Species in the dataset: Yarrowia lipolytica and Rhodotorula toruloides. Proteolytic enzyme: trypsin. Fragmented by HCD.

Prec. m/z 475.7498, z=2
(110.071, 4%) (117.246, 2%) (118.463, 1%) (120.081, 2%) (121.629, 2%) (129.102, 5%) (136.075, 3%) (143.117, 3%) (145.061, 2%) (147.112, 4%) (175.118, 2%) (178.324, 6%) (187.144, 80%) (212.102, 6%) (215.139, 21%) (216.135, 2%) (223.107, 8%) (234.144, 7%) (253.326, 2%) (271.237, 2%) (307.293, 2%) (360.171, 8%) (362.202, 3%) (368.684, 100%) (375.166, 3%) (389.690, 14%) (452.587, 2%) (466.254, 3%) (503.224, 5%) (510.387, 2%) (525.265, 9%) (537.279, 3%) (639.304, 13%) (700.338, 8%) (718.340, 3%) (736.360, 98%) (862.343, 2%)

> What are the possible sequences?
* TLPNYQSK | 99%

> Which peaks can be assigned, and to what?
147.112 y1, 234.144 y2, 362.202 y3, 525.265 y4, 639.304 y5, 736.360 y6, 368.684 y6^2+, 215.139 b2, 129.102 y1-H2O, 216.135 y2-H2O, 360.171 y6-NH3^2+, 187.144 a2, 212.102 internal PN, 375.166 internal PNY, 503.224 internal PNYQ, 136.075 immonium Y

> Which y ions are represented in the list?
y1, y2, y3, y4, y5 and y6.

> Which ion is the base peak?
The signal at m/z 368.684 is annotated y6^2+: the last 6 residues (PNYQSK), charge 2+.

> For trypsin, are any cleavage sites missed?
Missed sites: 0.